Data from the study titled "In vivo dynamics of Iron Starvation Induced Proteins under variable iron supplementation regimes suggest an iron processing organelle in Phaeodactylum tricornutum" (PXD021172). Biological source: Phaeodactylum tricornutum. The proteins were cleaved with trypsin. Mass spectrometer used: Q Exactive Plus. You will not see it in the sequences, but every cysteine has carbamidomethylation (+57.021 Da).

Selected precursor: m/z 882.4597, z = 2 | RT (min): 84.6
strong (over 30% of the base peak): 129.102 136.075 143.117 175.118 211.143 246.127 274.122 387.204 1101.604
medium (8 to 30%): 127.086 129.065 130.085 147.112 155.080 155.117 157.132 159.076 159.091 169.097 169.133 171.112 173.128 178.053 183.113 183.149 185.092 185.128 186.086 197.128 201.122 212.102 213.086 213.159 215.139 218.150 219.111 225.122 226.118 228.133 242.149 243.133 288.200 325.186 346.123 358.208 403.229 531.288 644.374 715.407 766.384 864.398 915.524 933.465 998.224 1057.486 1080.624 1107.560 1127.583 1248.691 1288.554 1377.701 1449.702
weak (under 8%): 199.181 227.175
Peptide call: CLLEFWSLAIQNAAK
How sure: secure
Chemical formula: C81H126N20O22S | Bonds covered: 10 of 14 | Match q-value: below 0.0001 | Protein: Cytochrome P450 (PHATRDRAFT_51757, B7FW67) | Residues the ladder does not order: C1-L2, E4-F5, S7-L8, N12-A13
Ion assignments: 246.13 -> a2 | 274.12 -> b2 | 129.10 -> y1-H2O | 387.20 -> b3 | 1101.60 -> y10 | 159.09 -> Imm-W | 147.11 -> y1 | 915.52 -> y9 | 644.37 -> y6 | 201.12 -> y2-NH3 | 715.41 -> y7 | 130.09 -> y1-NH3 | 1377.70 -> y12 | 218.15 -> y2 | 403.23 -> y4 | 531.29 -> y5 | 358.21 -> y7(2+)